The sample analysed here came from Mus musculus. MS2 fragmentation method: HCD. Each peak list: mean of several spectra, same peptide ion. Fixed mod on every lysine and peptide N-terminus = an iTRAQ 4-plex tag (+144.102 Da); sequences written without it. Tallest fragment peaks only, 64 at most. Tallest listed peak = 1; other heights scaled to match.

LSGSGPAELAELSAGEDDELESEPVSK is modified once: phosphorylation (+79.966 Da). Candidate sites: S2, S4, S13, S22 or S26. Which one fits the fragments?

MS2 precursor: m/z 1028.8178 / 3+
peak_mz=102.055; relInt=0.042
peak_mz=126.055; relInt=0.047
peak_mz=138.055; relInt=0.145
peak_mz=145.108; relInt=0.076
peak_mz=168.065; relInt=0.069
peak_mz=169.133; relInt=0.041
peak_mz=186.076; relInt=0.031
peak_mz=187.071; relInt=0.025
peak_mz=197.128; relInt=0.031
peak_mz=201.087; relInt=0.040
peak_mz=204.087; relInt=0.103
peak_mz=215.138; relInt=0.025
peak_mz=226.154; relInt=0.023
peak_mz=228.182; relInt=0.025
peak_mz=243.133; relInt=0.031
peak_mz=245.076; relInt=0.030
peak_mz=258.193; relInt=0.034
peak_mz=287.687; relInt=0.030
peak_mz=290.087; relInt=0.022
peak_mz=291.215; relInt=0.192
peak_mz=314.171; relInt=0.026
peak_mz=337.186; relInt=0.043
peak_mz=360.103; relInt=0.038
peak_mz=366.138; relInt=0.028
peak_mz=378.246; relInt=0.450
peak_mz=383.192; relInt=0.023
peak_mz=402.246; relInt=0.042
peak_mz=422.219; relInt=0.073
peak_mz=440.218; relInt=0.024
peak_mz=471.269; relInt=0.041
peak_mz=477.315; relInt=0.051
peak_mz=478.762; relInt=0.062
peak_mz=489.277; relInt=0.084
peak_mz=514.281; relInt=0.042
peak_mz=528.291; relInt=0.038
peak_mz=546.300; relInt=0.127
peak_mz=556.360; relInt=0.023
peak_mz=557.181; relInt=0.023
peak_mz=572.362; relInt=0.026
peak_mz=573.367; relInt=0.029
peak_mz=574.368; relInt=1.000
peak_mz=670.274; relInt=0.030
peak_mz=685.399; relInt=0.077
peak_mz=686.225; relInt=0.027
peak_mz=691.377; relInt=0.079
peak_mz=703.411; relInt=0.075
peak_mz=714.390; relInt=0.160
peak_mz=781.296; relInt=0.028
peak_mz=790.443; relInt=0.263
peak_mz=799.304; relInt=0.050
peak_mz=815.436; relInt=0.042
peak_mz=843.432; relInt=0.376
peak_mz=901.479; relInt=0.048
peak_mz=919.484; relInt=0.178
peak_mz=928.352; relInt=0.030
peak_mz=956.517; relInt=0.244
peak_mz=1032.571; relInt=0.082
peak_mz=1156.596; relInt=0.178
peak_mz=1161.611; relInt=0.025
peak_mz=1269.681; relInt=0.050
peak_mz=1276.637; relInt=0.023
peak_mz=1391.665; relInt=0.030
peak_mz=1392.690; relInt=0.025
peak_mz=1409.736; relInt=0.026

S13 is the site: LSGSGPAELAELS(ph)AGEDDELESEPVSK. When tested against b8 at 843.432, b9 at 956.517 and b11 at 1156.596, the placement at S13 holds and the placement at S4 does not. S13 accounts for y6 at 790.443, y7 at 919.484 and y8 at 1032.571, which S22 cannot do. The evidence from b8 at 843.432, b9 at 956.517 and b11 at 1156.596 fits S13 and not S2.

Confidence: high
Matched peaks: 102.055 imm. E, 145.108 intact tag, 169.133 internal-PV-CO, 187.071 internal-GE, 197.128 internal-PV, 201.087 internal-AE, 215.138 internal-EL-CO, 243.133 internal-EL, 245.076 internal-ED, 258.193 b1, 287.687 y4²⁺, 291.215 y1, 314.171 internal-AEL, 360.103 internal-EDD, 378.246 y2, 402.246 b3, 471.269 b4-H2O, 477.315 y3, 489.277 b4, 528.291 b5-H2O, 546.300 b5, 556.360 y4-H2O, 574.368 y4, 685.399 y5-H2O, 703.411 y5, 714.390 b7, 790.443 y6, 815.436 a8, 843.432 b8, 901.479 y7-H2O, 919.484 y7, 956.517 b9, 1032.571 y8, 1156.596 b11, 1161.611 y9, 1269.681 b12, 1276.637 y10, 1391.665 y11, 1392.690 y11+i, 1409.736 b14-H3PO4